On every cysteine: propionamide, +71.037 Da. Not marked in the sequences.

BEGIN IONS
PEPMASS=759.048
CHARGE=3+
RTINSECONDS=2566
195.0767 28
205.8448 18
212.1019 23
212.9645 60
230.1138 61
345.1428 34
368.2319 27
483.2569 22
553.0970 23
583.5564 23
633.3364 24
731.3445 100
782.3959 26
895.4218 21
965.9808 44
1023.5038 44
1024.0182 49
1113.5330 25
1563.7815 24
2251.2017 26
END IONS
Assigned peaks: 633.3364 (y10++), 1563.7815 (y13 +PNS), 782.3959 (y13++), 1023.5038 (y18++), 230.1138 (b2 +TQ), 345.1428 (b3 +D), 212.1019 (b2-H2O), 368.2319 (int PAKA)
Match: TQDPAKAPNSPDM[Oxidation]LEIEFKK 0.60
Neutral mass: 2274.122 Da

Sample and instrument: Sample species: Bos taurus. Conditions of this sample: strain: German Holstein; material: kidney cortex and medulla; medium: total mixed ration, 15% crude protein. The sample was digested using trypsin. The mass spectrometer was Q Exactive HF.